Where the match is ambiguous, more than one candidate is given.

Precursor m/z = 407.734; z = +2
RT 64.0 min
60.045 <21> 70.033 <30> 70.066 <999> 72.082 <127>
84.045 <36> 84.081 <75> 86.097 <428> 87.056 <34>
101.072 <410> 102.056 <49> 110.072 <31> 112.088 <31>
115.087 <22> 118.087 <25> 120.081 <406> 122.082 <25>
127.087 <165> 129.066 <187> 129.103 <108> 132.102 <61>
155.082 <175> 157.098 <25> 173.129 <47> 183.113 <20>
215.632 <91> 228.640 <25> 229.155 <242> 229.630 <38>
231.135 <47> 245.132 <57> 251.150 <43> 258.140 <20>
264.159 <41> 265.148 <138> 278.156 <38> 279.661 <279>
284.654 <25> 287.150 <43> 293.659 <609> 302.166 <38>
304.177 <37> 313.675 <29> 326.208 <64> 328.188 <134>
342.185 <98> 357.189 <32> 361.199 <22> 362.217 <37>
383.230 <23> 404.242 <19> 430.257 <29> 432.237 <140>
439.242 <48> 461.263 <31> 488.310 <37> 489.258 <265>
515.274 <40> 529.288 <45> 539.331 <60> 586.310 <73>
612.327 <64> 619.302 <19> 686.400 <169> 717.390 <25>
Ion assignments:
132.102: y1
229.155: y2
326.208: y3
383.230: y4
539.331: y5
686.400: y6
129.066: b2
432.237: b4
489.258: b5
245.132: b5^2+
586.310: b6
293.659: b6^2+
342.185: b7^2+
284.654: b6-H2O^2+
101.072: a2
404.242: a4
461.263: a5
127.087: internal GP-CO
155.082: internal GP
304.177: internal FR
361.199: internal FRG
70.066: immonium P
86.097: immonium L/I
112.088: immonium R-NH3
120.081: immonium F
Possible sequences: {"GAFRGPPL": 0.99}
Formula: C38H59N11O9; Species: Homo sapiens; Observed mass: 813.453 Da; Order not fixed by the main ion series: G1-A2

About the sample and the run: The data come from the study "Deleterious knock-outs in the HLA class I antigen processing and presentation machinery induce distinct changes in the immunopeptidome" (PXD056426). The sample was taken from Homo sapiens. The sample: strain: HAP1; material: cultured cells; extract: HLA class I immunopeptides (W6/32 immunoprecipitation). A protease was not used on the sample before the peptides were measured. Fragmentation by HCD; spectra measured on Q Exactive HF.